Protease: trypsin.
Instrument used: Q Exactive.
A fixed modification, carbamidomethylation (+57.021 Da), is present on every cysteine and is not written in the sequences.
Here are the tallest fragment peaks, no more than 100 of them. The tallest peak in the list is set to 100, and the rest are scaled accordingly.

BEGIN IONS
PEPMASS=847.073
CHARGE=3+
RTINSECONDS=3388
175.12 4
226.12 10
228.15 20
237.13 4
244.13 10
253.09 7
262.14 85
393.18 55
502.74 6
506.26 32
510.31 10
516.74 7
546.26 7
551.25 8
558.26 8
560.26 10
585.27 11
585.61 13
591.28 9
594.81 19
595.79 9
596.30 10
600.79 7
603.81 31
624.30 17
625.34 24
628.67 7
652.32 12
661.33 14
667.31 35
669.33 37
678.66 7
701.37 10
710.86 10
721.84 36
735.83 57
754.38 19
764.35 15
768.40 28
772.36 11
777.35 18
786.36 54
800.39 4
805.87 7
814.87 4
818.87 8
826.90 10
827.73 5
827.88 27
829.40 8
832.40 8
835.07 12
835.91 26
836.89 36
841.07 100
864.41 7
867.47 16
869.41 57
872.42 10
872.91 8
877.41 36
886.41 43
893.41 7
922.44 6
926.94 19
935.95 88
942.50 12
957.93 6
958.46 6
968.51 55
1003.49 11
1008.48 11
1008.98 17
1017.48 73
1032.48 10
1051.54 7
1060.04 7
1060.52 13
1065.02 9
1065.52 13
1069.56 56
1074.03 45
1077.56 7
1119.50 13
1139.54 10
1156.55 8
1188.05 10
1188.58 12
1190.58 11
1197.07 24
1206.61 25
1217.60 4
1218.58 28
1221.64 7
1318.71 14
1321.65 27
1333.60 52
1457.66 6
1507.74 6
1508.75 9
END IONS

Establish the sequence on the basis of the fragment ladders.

Precursor m/z 847.073, charge 3+, neutral mass 2538.197 Da.

The y series goes from the C-terminus, and its starting value is water plus a proton (19.018):
y2 262.14: +243.12 = maybe D + K, or R + S; order not shown
y3 393.18: +131.04 = M
y4 506.26: +113.08 = L/I
y5 669.33: +163.07 = Y
y6 768.40: +99.07 = V
y7 867.47: +99.07 = V
y8 968.51: +101.04 = T
y9 1069.56: +101.05 = T
y10 1206.61: +137.05 = H
y11 1321.65: +115.04 = D
y ion 1507.74: +186.09 = maybe W, or S + V; order not shown
From the final y ion to the whole peptide (MH+): 1031.46 = residues not identified by this step

b ions: N-terminus first, starting mass one proton (1.007):
b2 228.15: +227.14 = maybe A + R, or L/I + N, or Q + V; order not shown
b ion 510.31: +282.16 = residues not identified by this step
b ion 625.34: +115.03 = D
b ion 754.38: +129.04 = E
b ion 869.41: +115.03 = D
b ion 1032.48: +163.07 = Y
b ion 1119.50: +87.02 = S
b ion 1218.58: +99.08 = V
b ion 1333.60: +115.02 = D

Partial sequence: {227.14}{282.16}DEDYSVDHTTVVYLM{243.12}. Leu and Ile weigh the same, so both are written L.

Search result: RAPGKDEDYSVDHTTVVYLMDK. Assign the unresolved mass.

- RA: calculated 227.138, observed 227.14
- PGK: calculated 282.169, observed 282.16
- DK: calculated 243.122, observed 243.12
Peptide mass: 2538.206 Da (calculated).

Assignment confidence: 99%
Peaks accounted for: 262.14 y2+; 393.18 y3+; 506.26 y4+; 669.33 y5+; 768.40 y6+; 867.47 y7+; 968.51 y8+; 1069.56 y9+; 1206.61 y10+; 603.81 y10++; 1321.65 y11+; 661.33 y11++; 710.86 y12++; 1507.74 y13+; 835.91 y14++; 893.41 y15++; 1156.55 y20++; 228.15 b2+; 510.31 b5+; 625.34 b6+; 754.38 b7+; 869.41 b8+; 1032.48 b9+; 516.74 b9++; 1119.50 b10+; 560.26 b10++; 1218.58 b11+; 1333.60 b12+; 667.31 b12++; 735.83 b13++; 786.36 b14++; 836.89 b15++; 886.41 b16++; 935.95 b17++; 1017.48 b18++; 1074.03 b19++; 1139.54 b20++; 1197.07 b21++; 244.13 y2-H2O+; 1051.54 y9-H2O+; 594.81 y10-H2O++; 652.32 y11-H2O++; 826.90 y14-H2O++; 551.25 b10-H2O++; 600.79 b11-H2O++; 777.35 b14-H2O++; 827.88 b15-H2O++; 877.41 b16-H2O++; 926.94 b17-H2O++; 1008.48 b18-H2O++; 1008.98 b18-NH3++; 1065.02 b19-H2O++; 1065.52 b19-NH3++; 1188.05 b21-H2O++; 1190.58 a11+; 841.07 parent-H2O+++; 226.12 internal-APG; 253.09 internal-DH; 1508.75 y13+ 13C